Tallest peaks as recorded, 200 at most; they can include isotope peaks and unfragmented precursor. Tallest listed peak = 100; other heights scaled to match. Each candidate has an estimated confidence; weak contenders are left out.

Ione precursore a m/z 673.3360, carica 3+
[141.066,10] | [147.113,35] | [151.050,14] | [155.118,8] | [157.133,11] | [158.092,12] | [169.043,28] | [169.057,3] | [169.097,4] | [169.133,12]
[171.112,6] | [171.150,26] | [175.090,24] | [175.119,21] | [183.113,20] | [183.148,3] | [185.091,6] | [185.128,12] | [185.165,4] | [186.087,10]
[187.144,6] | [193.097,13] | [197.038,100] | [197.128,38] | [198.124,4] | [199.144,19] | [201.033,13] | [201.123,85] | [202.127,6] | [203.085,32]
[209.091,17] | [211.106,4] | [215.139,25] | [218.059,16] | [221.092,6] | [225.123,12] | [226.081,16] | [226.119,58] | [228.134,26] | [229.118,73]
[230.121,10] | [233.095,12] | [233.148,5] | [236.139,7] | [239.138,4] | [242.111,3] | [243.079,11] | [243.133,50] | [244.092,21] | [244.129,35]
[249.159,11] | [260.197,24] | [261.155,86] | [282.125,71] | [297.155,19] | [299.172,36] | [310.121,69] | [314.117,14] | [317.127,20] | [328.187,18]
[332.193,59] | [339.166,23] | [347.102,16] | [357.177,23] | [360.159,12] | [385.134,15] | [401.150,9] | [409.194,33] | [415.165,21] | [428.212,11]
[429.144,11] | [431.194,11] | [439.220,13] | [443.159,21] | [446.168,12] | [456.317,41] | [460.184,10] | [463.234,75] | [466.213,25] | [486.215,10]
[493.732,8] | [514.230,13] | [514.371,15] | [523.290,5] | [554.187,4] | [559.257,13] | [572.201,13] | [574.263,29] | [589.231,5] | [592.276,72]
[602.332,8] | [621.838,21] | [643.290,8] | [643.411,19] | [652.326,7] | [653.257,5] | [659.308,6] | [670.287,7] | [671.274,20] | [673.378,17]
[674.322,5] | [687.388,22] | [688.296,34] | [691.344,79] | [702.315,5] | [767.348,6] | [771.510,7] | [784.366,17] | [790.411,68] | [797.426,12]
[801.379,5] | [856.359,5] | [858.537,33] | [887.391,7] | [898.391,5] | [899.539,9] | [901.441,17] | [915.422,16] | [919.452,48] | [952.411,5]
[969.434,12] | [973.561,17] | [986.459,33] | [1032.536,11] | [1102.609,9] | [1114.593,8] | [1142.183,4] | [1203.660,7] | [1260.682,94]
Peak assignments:
147.113 → y1 +K
261.155 → y2 +N
332.193 → y3 +A
463.234 → y4 +M
592.276 → y5 +E
691.344 → y6 +V
790.411 → y7 +V
919.452 → y8 +E
1032.536 → y9 +L
203.085 → b2 +VC
317.127 → b3 +N
446.168 → b4 +E
559.257 → b5 +L
688.296 → b6 +E
801.379 → b7 +I
915.422 → b8 +N
986.459 → b9 +A
244.129 → y2-NH3
574.263 → y5-H2O
901.441 → y8-H2O
429.144 → b4-NH3
670.287 → b6-H2O
671.274 → b6-NH3
898.391 → b8-NH3
969.434 → b9-NH3
175.090 → a2
299.172 → int. INA
328.187 → int. EVV
339.166 → int. NEL-H2O
347.102 → int. CNE
357.177 → int. NEL
360.159 → int. VEM
428.212 → int. EINA
431.194 → int. VEMA
460.184 → int. CNEL
486.215 → int. NELE
Leading candidate: VCNELEINALEVVEMANK (confidence 99%)
Elemental formula: C85H144N22O30S2
Monoisotopic mass: 2016.9860 Da
Mass error: +0.1 ppm
Cleavages seen: 16 of 17
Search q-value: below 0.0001
Protein match: Nucleotide sugar dehydrogenase family protein (BG04_3410, A0A0B6ADF6)
Protein positions: 224-241
Species: Priestia megaterium

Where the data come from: The analysed material came from Priestia megaterium NBRC 15308 = ATCC 14581. Experimental condition: strain: NBRC 15308 (ATCC 14581). The proteins had been digested by trypsin. Which instrument? Q Exactive.